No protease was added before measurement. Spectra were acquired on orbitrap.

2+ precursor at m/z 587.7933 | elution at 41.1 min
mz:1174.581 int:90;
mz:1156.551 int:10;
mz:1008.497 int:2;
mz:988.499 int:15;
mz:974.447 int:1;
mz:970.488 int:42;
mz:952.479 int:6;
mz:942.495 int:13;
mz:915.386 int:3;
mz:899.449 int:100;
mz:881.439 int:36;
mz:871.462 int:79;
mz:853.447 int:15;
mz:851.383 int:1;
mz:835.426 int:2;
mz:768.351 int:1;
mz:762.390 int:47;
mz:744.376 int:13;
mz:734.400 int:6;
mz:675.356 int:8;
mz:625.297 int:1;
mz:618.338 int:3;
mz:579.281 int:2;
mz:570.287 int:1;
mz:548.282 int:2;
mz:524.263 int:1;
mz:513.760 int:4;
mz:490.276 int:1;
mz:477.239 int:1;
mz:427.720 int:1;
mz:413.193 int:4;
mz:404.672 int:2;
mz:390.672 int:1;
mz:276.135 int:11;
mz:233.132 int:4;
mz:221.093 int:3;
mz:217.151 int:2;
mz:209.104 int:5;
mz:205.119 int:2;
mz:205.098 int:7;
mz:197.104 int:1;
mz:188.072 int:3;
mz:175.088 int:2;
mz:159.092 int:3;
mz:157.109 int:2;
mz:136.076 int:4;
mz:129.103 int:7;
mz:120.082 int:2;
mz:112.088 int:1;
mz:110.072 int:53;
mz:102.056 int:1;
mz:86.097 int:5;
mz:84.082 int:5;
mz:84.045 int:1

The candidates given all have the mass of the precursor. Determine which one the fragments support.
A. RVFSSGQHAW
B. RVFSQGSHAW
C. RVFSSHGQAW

Answer: B

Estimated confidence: 99%
Annotation: 205.098 [y1], 276.135 [y2], 413.193 [y3], 490.276 [b4], 618.338 [b5], 675.356 [b6], 762.390 [b7], 899.449 [b8], 970.488 [b9], 744.376 [b7-18], 881.439 [b8-18], 952.479 [b9-18], 477.239 [b9-17(2+)], 734.400 [a7], 942.495 [a9], 579.281 [prec-17(2+)], 1174.581 [prec], 209.104 [internal HA], 84.045 [immonium Q-17], 110.072 [immonium H], 112.088 [immonium R-17], 120.082 [immonium F], 159.092 [immonium W]